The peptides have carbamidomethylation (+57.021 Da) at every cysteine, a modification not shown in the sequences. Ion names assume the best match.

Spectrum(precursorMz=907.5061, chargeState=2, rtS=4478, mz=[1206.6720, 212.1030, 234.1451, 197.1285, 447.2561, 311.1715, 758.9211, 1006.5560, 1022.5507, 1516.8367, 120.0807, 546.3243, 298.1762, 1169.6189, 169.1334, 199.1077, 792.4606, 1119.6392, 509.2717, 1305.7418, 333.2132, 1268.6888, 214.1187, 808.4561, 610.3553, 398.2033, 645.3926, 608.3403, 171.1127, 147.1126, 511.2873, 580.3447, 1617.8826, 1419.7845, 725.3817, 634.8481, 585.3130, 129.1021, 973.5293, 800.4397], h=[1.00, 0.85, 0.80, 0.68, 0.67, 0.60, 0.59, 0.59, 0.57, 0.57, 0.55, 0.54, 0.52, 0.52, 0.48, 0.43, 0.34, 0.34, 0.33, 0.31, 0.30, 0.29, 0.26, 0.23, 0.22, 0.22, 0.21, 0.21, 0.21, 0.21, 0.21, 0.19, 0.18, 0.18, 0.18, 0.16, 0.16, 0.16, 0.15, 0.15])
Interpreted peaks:
y1 +K 147.11
y2 +S 234.15
y3 +V 333.21
y4 +N 447.26
y5 +V 546.32
y6 +V 645.39
y7 +F 792.46
y9 +VD 1006.56
y10 +L 1119.64
y11 +S 1206.67
y12 +V 1305.74
y13 +N 1419.78
y14 +P 1516.84
y14^2 758.92
y15 +T 1617.88
b2 +VP 197.13
b3 +T 298.18
b5 +PN 509.27
b6 +V 608.34
b8 +SL 808.46
b10 +VD 1022.55
b11 +F 1169.62
b12 +V 1268.69
y1-H2O 129.10
y15-H2O^2 800.44
a2 169.13
a6 580.34
PT-CO internal 171.11
PT internal 199.11
PN internal 212.10
NV internal 214.12
PNV internal 311.17
PNVS internal 398.20
PNVSL internal 511.29
PNVSLV internal 610.36
immonium F 120.08
Peptide matches:
1. VPTPNVSLVDFVVNVSK, probability 0.95
2. PVTPNVSLVDFVVNVSK, probability 0.05
Modified residues: none; Molecular formula: C83H136N20O25; Share of listed intensity explained: 96%; Cleavages seen: 14 of 16; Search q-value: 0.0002; Protein match: Glyceraldehyde-3-phosphate dehydrogenase (gap, A0A857DIQ6); Position in protein: 235-251; Neutral mass: 1812.998 Da

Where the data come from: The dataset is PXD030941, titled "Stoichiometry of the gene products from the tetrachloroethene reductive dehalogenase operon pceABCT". The origin of the sample is Dehalobacter restrictus. The protease used was trypsin. MS instrument: Orbitrap Exploris 480 | fragmentation: HCD.